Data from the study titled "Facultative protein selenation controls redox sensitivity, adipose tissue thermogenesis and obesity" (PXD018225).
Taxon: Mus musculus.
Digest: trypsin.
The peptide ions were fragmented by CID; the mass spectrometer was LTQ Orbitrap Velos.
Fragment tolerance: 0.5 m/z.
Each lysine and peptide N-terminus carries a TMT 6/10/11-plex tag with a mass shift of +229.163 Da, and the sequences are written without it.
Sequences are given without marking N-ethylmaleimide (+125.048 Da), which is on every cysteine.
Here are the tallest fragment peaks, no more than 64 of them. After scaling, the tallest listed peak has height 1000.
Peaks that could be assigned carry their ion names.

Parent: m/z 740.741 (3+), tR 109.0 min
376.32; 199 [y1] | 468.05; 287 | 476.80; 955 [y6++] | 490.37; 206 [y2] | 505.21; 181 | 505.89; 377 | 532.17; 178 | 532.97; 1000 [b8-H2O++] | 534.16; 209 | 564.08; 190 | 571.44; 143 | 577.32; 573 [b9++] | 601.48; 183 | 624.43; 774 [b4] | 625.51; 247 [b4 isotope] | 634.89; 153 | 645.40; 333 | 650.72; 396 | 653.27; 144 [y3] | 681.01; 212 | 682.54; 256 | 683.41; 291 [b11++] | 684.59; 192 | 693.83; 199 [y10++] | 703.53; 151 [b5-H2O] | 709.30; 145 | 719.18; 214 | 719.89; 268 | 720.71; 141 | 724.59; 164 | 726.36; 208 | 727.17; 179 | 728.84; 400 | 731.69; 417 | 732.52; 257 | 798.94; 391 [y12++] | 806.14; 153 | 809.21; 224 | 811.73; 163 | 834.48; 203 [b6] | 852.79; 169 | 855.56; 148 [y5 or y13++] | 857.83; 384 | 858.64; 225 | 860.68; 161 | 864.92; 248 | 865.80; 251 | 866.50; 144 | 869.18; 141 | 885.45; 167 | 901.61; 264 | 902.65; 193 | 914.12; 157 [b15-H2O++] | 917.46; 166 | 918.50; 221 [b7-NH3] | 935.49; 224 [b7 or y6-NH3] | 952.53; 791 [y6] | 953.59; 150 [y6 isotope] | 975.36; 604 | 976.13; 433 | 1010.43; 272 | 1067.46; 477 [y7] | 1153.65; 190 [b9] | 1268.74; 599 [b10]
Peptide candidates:
1. Q(-nh3)GLLPLTFADPSDYNK (fair, 70%)
2. other (speculative, 30%)
Precursor neutral mass: 2219.201 Da